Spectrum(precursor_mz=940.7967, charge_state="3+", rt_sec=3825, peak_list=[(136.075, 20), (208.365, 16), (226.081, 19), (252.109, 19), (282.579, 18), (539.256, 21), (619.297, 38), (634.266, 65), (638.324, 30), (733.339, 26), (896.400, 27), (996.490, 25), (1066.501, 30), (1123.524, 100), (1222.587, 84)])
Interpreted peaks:
634.266	y5
733.339	y6 +V
896.400	y7 +Y
1066.501	y9 +GL
1123.524	y10 +G
1222.587	y11 +V
252.109	b2 +NH
539.256	b5 +SSL
638.324	b6 +V
619.297	b11 2+
136.075	immonium Y
Peptide: NHSSLVTQQNQVYVVGGLYVDEENK, 0.90
PTMs: none | Elemental formula: C122H190N34O43 | Calculated monoisotopic mass: 2819.3726 Da | Matched intensity: 86% | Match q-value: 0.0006 | Protein match: Kelch-like protein 41 (Klhl41, A2AUC9) | Position in protein: 336-360 | Organism: Mus musculus | Measured neutral mass: 2819.368 Da

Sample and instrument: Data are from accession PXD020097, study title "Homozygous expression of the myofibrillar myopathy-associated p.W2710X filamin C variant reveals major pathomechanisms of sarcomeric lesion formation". The sample comes from Mus musculus. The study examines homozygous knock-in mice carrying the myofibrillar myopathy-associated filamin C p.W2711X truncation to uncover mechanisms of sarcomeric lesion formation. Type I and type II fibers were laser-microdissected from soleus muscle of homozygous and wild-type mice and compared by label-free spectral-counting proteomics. Sample conditions: material: soleus muscle fiber sarcoplasm, laser-microdissected; extract: tryptic digest. The protein sample was treated with trypsin for digestion. Spectrometer: Q Exactive.